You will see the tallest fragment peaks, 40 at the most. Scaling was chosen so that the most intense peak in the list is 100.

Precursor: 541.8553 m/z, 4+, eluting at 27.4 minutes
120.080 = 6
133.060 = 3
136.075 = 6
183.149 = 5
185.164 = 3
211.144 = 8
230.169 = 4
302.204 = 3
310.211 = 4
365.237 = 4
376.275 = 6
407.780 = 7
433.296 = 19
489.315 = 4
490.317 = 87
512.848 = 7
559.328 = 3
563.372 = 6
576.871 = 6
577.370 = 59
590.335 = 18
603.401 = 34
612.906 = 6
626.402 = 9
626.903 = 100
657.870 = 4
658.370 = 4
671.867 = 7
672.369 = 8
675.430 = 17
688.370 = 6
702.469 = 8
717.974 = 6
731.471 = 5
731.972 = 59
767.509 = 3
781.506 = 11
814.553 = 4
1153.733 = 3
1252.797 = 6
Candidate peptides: {"(tmt)-QK(tmt)VPLEVPLVIGGK(tmt)": "99%"}
Modifications: a TMT 6/10/11-plex tag on the N-terminus, a TMT 6/10/11-plex tag on K2 and a TMT 6/10/11-plex tag on K14
Precursor mass error: -2.0 ppm
Share of listed intensity explained: 80%
Backbone bonds with an ion: 10 of 13
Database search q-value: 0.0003
Protein match: L-glutamate gamma-semialdehyde dehydrogenase (CTHT_0060010, G0SEX2)
Observed mass: 2163.392 Da
Residues the ladder does not order: Q1-V3, P4-L5
Explained peaks: 626.903 [b7++], 490.317 [y3], 731.972 [b9++], 577.370 [b6++], 603.401 [y4], 433.296 [y2], 675.430 [b8++], 781.506 [b10++], 211.144 [internal-PL], 702.469 [y5], 407.780 [b3++], 512.848 [b5++], 376.275 [y1], 1252.797 [b7], 183.149 [internal-PL-CO], 230.169 [whole tag], 814.553 [b3], 310.211 [internal-VPL], 302.204 [y4++], 1153.733 [b6]

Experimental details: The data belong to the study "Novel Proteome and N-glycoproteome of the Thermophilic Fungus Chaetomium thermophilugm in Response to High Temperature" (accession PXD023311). The sample is from Thermochaetoides thermophila. Experimental condition: strain: CGMCC 3.17990; material: mycelium; medium: CCM medium; time: 3 days growth; temperature: 30, 50 and 55 °C mixed in one TMT set; fraction: 6. Digestion enzyme: trypsin. For these measurements the instrument was Q Exactive Plus and fragmentation was done by HCD.